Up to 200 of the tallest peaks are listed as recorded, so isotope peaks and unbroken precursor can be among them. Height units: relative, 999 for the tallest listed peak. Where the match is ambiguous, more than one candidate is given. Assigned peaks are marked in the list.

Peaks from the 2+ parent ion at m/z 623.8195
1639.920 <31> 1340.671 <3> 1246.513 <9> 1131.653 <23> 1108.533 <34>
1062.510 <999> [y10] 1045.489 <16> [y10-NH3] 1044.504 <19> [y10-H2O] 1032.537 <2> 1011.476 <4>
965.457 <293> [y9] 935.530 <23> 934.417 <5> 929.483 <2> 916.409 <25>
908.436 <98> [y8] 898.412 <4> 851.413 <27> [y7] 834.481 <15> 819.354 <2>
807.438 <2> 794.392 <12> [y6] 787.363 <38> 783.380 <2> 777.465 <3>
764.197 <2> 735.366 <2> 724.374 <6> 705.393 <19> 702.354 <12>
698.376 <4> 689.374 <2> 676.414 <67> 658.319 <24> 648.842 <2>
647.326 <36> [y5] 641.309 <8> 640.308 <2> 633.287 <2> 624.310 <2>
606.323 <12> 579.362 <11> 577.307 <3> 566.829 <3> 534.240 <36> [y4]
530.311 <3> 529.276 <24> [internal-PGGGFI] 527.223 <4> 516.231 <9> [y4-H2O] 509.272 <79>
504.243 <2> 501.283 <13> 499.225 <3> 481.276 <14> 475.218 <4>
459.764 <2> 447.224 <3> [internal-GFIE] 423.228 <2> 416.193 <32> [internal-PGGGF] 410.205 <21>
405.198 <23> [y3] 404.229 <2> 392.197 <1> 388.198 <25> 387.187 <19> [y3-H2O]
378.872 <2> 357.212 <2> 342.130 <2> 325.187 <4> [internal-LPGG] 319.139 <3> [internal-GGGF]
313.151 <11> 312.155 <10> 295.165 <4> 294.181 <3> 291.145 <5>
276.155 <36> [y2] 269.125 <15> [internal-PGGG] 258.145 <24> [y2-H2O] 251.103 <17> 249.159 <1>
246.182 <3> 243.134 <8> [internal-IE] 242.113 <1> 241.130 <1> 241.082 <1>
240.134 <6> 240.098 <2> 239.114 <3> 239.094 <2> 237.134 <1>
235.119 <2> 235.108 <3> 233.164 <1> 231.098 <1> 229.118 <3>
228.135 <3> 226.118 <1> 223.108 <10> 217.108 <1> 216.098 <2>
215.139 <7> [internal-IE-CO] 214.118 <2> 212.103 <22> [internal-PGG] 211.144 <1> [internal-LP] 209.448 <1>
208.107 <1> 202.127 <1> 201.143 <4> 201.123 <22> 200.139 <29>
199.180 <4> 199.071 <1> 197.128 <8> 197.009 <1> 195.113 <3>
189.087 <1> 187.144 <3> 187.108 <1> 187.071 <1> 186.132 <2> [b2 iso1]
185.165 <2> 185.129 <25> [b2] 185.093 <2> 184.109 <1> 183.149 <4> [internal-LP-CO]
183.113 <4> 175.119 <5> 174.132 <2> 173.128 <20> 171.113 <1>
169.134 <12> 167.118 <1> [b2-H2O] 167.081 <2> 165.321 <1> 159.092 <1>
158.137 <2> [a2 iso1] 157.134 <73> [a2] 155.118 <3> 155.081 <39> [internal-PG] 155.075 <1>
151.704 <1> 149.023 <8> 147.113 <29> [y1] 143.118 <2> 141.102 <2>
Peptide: ALPGGGFIEEEK (almost certain)
PTMs: none | Formula: C56H87N13O19 | Calculated mass: 1245.6241 Da | Intensity explained: 70% | Source protein: RNA-binding protein 27 (Rbm27, Q5SFM8) | Location: 977-988 | Organism: Mus musculus | Order taken from the database: A1-L2

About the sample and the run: The sample material stems from Mus musculus. Recorded for this sample: material: RNA pull-down eluate from differentiated neuronal cell lysate; extract: desthiobiotinylated RNA affinity purification. Digestion of the proteins employed trypsin. Instrument for these spectra: Q Exactive HF. Peaks come from MaxQuant's processed lists, in which most multiply charged fragments are given as 1+.